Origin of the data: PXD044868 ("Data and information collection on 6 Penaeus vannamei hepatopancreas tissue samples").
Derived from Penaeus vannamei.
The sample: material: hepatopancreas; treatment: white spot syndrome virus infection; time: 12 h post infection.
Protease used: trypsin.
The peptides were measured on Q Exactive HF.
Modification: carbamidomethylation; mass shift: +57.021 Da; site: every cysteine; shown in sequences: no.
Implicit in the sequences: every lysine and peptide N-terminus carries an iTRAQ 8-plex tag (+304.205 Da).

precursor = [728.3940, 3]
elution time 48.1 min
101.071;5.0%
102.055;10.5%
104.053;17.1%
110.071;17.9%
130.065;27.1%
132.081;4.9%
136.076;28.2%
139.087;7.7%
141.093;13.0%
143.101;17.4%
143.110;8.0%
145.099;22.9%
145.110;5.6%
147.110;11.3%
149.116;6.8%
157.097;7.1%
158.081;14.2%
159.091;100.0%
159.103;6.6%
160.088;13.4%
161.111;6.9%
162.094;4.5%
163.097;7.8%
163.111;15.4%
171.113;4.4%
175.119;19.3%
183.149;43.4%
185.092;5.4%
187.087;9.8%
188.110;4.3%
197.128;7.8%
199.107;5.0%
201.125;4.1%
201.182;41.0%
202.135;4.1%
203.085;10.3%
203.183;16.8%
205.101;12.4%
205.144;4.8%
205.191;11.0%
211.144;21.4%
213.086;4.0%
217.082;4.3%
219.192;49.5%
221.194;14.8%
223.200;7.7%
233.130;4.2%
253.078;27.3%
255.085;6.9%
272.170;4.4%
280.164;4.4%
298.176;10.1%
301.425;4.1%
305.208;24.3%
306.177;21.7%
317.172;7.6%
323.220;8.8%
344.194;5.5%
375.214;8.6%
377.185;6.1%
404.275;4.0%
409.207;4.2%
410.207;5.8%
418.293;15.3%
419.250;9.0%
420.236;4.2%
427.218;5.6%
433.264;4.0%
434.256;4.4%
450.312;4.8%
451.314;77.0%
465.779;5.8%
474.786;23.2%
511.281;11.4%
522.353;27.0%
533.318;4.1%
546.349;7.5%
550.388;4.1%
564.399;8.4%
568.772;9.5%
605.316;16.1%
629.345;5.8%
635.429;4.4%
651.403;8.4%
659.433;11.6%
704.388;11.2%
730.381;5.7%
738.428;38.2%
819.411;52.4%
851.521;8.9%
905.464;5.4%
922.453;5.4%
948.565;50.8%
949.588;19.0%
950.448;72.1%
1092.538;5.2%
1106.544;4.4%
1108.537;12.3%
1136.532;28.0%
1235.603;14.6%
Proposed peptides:
  NGEVDMWVPLSEAK 0.99
Mods: only the fixed ones; Calculated monoisotopic mass: 2182.1554 Da; Precursor error: +2.2 ppm; Bonds covered: 12 of 13; From protein: Extended synaptotagmin-like protein 2a (C7M84_018903, A0A3R7P7N6); Residues: 497-510; Organism: Penaeus vannamei; Neutral mass: 2182.160 Da
Fragment matches: 102.055 [imm E], 104.053 [imm M], 159.091 [imm W], 280.164 [PLS-H2O internal], 298.176 [PLS internal], 419.250 [b1], 427.218 [PLSE internal], 451.314 [y1], 465.779 [y6-H2O++], 474.786 [y6++], 522.353 [y2], 605.316 [b3], 651.403 [y3], 704.388 [b4], 738.428 [y4], 819.411 [b5], 851.521 [y5], 922.453 [a6], 948.565 [y6], 950.448 [b6], 1108.537 [a7], 1136.532 [b7], 1235.603 [b8]